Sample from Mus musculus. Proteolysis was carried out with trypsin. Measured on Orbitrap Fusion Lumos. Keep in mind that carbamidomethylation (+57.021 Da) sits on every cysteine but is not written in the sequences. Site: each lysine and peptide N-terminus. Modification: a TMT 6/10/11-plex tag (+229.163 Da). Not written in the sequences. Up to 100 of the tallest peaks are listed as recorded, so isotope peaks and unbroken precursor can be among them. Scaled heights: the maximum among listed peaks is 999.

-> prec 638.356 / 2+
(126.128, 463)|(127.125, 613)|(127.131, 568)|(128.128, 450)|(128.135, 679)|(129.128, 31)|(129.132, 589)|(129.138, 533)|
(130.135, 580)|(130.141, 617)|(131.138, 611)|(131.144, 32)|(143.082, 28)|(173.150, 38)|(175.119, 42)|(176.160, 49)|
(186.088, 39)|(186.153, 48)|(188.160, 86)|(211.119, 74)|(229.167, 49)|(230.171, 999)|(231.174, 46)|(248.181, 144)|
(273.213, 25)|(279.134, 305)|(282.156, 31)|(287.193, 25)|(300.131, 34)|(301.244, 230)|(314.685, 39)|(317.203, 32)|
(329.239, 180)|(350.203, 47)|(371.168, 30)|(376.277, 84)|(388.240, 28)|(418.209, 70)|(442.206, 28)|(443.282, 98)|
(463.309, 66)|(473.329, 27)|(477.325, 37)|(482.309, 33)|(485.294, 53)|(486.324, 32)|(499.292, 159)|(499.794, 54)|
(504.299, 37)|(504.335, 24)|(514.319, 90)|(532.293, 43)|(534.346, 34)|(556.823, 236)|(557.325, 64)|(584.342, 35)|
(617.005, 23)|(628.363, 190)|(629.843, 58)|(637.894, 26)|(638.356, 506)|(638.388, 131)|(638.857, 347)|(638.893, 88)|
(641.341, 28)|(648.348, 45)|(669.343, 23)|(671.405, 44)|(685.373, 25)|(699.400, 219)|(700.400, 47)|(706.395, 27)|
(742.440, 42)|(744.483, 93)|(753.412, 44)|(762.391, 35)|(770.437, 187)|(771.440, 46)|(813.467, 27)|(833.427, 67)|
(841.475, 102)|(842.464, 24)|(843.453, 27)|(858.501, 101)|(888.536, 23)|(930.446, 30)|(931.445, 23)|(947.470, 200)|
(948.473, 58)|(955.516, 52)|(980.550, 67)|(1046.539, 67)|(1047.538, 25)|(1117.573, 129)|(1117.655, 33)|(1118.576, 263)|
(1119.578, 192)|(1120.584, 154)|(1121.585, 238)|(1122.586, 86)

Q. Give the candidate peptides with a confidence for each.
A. VNANAAARPY (99%)

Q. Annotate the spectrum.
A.
- 279.134: y2
- 648.348: y6
- 762.391: y7
- 833.427: y8
- 947.470: y9
- 329.239: b1
- 443.282: b2
- 514.319: b3
- 628.363: b4
- 699.400: b5
- 770.437: b6
- 841.475: b7
- 499.292: b8^2
- 418.209: y3-NH3
- 930.446: y9-NH3
- 753.412: b6-NH3
- 980.550: b8-NH3
- 301.244: a1
- 486.324: a3
- 671.405: a5
- 742.440: a6
- 629.843: p-NH3^2
- 638.356: p^2
- 300.131: int NAN
- 371.168: int NANA
- 230.171: cleaved tag
- 126.128: tag reporter
- 127.125: tag reporter
- 127.131: tag reporter
- 128.128: tag reporter
- 128.135: tag reporter
- 129.128: tag reporter
- 129.132: tag reporter
- 129.138: tag reporter
- 130.135: tag reporter
- 130.141: tag reporter
- 131.138: tag reporter
- 131.144: tag reporter
- 231.174: cleaved tag isotope
- 499.794: b8^2 isotope
- 638.857: p^2 isotope
- 700.400: b5 isotope
- 771.440: b6 isotope
- 931.445: y9-NH3 isotope
- 948.473: y9 isotope

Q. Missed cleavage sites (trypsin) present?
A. No, none.

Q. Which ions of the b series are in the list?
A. b1, b2, b3, b4, b5, b6, b7 and b8.

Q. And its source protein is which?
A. Long-chain-fatty-acid--CoA ligase ACSBG1 (Acsbg1, Q99PU5), residues 665 to 674.